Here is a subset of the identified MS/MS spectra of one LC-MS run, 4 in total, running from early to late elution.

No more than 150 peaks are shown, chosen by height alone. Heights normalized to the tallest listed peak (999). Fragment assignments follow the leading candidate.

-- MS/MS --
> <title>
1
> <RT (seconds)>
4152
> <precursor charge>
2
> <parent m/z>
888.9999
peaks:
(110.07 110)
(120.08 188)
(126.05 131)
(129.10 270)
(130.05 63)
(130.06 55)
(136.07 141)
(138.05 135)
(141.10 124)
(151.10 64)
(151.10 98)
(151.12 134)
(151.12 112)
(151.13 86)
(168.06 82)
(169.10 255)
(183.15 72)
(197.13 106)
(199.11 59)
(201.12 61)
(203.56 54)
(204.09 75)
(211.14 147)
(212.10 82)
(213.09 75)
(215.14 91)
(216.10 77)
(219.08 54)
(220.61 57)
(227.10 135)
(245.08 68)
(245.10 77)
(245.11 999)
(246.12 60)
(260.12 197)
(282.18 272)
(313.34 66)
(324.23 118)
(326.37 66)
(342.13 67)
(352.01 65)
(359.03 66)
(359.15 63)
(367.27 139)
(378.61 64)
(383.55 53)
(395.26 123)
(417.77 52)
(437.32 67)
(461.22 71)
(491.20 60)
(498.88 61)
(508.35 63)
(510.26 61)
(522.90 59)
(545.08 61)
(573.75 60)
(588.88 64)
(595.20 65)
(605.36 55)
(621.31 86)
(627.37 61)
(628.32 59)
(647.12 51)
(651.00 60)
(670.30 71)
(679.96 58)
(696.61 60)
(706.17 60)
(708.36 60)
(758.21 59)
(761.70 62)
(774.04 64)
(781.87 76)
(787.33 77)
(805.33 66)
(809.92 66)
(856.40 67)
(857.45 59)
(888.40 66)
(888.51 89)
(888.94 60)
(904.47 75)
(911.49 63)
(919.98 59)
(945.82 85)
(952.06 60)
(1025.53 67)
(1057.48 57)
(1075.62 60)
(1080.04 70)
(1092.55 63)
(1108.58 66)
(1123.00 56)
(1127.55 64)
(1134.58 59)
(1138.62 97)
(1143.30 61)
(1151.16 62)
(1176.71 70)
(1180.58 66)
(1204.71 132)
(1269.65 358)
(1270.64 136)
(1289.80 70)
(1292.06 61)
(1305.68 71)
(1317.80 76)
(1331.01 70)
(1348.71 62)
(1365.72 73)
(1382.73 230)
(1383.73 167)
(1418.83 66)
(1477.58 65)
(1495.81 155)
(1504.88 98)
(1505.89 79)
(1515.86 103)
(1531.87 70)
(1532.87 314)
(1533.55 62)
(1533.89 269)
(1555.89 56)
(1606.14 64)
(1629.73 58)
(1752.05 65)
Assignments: 245.11 (y2), 1269.65 (y11), 1532.87 (b14), 282.18 (b3), 169.10 (b2), 1382.73 (y12), 1383.73 (y12 isotope), 1495.81 (y13), 367.27 (a4), 1270.64 (y11 isotope), 227.10 (y2-H2O), 1204.71 (b11), 141.10 (a2), 395.26 (b4), 324.23 (PII internal), 1515.86 (b14-NH3), 1504.88 (a14), 1505.89 (a14 isotope), 1317.80 (b12), 1289.80 (a12), 1176.71 (a11), 342.13 (y3-NH3), 1418.83 (b13), 508.35 (b5), 359.15 (y3), 130.05 (y1-H2O), 246.12 (y2 isotope), 605.36 (b6-NH3)
Top hit: APIIININRAQLTNPE
Confidence: 99%
Other possibilities: -
Modified residues: none
Chemical formula: C78H133N23O24
Intensity explained: 37%

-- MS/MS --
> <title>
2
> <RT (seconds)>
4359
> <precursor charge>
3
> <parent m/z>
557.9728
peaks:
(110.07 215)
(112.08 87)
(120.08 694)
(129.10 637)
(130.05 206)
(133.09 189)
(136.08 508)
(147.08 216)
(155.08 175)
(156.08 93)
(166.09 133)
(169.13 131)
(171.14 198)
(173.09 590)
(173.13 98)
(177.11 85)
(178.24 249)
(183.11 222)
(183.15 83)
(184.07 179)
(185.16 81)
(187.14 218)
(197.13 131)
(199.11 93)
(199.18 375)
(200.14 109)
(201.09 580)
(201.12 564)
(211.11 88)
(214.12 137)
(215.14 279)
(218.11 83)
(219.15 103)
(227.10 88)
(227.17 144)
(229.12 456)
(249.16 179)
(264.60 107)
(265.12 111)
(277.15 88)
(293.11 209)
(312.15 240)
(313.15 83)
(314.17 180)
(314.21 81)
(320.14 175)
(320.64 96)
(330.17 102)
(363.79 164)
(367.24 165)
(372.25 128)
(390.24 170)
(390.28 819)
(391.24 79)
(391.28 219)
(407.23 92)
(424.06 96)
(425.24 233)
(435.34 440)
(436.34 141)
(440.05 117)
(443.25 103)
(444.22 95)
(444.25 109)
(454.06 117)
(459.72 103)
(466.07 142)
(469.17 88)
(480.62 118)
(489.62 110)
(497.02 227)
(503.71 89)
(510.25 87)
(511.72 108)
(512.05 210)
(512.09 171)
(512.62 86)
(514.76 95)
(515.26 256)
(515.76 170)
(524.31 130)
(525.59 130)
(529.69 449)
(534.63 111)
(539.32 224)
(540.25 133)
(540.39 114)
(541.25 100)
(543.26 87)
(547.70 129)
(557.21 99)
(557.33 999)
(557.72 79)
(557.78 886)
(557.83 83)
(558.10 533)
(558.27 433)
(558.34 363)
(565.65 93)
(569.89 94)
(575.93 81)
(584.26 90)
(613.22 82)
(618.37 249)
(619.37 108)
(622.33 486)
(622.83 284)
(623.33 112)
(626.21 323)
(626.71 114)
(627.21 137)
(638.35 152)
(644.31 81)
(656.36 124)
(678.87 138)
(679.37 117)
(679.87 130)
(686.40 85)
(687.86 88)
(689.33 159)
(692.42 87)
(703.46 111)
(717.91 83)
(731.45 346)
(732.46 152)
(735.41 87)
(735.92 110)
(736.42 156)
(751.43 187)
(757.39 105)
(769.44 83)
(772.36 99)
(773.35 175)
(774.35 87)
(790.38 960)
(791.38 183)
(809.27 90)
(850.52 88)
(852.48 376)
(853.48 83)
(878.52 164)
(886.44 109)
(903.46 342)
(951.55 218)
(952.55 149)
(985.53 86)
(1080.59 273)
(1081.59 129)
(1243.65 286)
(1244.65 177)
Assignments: 790.38 (y7), 201.09 (y2-NH3), 201.12 (a2), 229.12 (b2), 903.46 (y8), 1080.59 (b10-NH3), 312.15 (b3-H2O), 425.24 (b4-H2O), 147.08 (y1), 130.05 (y1-NH3), 751.43 (b7-H2O), 791.38 (y7 isotope), 773.35 (y7-NH3), 689.33 (y6), 638.35 (b6-H2O), 524.31 (b5-H2O), 1081.59 (b10-NH3 isotope), 656.36 (b6), 886.44 (y8-NH3), 443.25 (b4), 330.17 (b3), 772.36 (y7-H2O), 211.11 (b2-H2O), 774.35 (y7-NH3 isotope), 769.44 (b7), 218.11 (y2), 314.21 (VTI internal)
Top hit: EVTIVNILTNRSNAQ
Confidence: 99%
Other possibilities: -
Modified residues: none
Chemical formula: C70H122N22O25
Intensity explained: 21%

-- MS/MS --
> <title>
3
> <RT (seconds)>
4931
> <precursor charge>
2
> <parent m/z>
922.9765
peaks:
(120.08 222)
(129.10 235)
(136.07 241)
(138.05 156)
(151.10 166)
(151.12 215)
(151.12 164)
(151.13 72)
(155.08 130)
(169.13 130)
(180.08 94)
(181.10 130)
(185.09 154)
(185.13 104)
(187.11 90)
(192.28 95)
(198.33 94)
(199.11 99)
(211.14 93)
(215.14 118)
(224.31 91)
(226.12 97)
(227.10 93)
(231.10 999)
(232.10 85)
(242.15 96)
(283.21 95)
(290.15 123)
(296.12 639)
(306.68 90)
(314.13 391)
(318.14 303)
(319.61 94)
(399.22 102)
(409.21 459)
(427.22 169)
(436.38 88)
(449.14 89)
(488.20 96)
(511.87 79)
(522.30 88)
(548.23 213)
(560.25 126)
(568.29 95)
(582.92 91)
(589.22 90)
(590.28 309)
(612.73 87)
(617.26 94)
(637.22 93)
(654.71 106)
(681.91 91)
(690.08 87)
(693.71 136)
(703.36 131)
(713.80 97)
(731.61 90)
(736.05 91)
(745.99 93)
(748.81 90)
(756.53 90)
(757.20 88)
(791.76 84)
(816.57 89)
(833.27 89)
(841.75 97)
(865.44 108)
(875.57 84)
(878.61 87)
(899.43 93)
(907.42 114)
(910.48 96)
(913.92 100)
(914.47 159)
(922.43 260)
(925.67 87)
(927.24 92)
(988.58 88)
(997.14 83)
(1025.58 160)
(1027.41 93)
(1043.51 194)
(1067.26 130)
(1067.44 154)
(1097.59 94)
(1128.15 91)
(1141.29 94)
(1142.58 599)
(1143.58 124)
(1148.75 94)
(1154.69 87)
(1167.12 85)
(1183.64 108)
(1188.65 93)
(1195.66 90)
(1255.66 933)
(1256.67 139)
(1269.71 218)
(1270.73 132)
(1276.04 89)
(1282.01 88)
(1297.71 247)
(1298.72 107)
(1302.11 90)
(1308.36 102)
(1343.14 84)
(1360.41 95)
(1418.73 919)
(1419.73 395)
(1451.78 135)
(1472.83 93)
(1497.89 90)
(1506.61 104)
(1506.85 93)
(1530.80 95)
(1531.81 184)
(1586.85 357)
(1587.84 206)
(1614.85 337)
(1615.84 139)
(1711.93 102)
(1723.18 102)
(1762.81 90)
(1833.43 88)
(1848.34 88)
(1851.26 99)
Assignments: 231.10 (y2), 1255.66 (y11), 1418.73 (y12), 296.12 (b3-H2O), 1142.58 (y10), 409.21 (b4-H2O), 1419.73 (y12 isotope), 314.13 (b3), 1586.85 (a14), 1614.85 (b14), 590.28 (b5), 318.14 (PGY internal), 1297.71 (b11), 136.07 (imm. Y), 1269.71 (a11), 548.23 (y5), 1043.51 (y9), 1531.81 (y13), 427.22 (b4), 914.47 (y8), 185.09 (a2), 1256.67 (y11 isotope), 1615.84 (b14 isotope), 1451.78 (b13), 703.36 (b6), 181.10 (PT-H2O internal), 155.08 (PG internal), 1143.58 (y10 isotope), 215.14 (TL internal), 1298.72 (b11 isotope), 399.22 (a4), 199.11 (PT internal), 211.14 (PL internal), 232.10 (y2 isotope)
Top hit: DPTLYIVERPLPGYPD
Confidence: 99%
Other possibilities: -
Modified residues: none
Chemical formula: C86H129N19O26
Intensity explained: 51%

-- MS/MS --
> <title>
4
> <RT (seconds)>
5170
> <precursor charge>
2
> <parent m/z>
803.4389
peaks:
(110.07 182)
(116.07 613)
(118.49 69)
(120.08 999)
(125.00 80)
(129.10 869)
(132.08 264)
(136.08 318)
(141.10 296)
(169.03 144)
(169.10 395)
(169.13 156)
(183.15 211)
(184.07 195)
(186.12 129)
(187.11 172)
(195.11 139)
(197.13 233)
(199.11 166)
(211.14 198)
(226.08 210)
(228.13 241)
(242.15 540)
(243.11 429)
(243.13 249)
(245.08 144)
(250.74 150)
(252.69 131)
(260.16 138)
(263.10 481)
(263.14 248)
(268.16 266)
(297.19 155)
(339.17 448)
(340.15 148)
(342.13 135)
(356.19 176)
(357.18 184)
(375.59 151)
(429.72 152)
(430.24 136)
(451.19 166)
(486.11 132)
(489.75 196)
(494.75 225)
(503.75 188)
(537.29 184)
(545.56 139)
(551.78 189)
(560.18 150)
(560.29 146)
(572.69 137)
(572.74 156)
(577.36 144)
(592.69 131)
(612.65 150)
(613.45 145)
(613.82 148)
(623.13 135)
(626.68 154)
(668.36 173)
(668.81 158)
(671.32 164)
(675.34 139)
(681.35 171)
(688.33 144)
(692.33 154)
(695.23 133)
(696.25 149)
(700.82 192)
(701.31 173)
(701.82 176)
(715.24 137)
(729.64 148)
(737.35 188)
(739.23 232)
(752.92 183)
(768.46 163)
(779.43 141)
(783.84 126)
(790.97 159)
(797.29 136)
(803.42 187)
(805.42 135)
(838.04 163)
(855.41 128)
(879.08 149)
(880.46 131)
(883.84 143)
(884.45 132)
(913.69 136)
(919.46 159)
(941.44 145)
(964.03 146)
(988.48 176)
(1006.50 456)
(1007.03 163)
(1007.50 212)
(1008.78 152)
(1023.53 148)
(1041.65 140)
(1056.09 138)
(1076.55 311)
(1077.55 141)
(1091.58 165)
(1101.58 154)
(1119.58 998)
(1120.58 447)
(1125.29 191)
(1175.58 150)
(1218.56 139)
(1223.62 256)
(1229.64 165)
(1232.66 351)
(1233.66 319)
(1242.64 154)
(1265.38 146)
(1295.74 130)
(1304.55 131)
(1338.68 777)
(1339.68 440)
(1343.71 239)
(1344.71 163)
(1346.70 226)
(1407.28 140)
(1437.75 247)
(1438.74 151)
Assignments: 120.08 (imm. F), 1119.58 (b10), 242.15 (y2-H2O), 1006.50 (b9), 1120.58 (b10 isotope), 1232.66 (b11), 1233.66 (b11 isotope), 268.16 (b3), 243.13 (y2-NH3), 1346.70 (b12), 494.75 (b9-H2O 2+), 1007.50 (b9 isotope), 183.15 (a2), 211.14 (b2), 551.78 (b10-NH3 2+), 503.75 (b9 2+), 357.18 (y3-NH3), 988.48 (b9-H2O), 356.19 (y3-H2O), 1091.58 (a10), 919.46 (b8), 560.29 (b10 2+), 260.16 (y2), 430.24 (PGFK internal), 805.42 (b7)
Top hit: IPGFKFDNSLINQI
Confidence: 99%
Other possibilities: -
Modified residues: none
Chemical formula: C75H116N18O21
Intensity explained: 27%

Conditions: Sample organism: Homo sapiens. Recorded for this sample: material: tumor tissue; clinical group: clear cell renal cell carcinoma; extract: HLA class II peptides (Tü39 and L243 immunoprecipitation). No enzymatic digestion preceded the measurement of these peptides. The fragmentation method was HCD, and the measurements were made on LTQ Orbitrap.